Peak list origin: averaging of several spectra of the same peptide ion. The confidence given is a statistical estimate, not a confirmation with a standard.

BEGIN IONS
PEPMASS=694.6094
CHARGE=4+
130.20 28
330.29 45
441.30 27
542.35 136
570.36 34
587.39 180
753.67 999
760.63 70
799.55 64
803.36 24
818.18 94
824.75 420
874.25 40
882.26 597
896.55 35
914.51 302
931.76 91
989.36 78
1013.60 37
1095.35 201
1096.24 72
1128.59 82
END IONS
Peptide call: KTEVEPDDVDAAPVPERPRGEVELK
Confidence in the match: 0.90
Other contenders: none
Mods: none | Backbone bonds with an ion: 7 of 24 | Order not shown by the fragments: K1-E5, P6-D7, P13-E16, R17-K25
Identified fragments:
753.67 → y13++
882.26 → y16++
824.75 → y15++
914.51 → b8
1095.35 → y20++
587.39 → b5
542.35 → y9++
931.76 → y17++
1128.59 → b10
989.36 → y18++
799.55 → b7
1013.60 → b9
896.55 → b8-H2O
570.36 → b5-NH3
130.20 → y1-NH3
441.30 → b4-NH3

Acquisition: In terms of species, the sample is from Zea mays. Fragmentation technique: HCD. Low-resolution MS/MS; allow 0.5 m/z on fragment masses.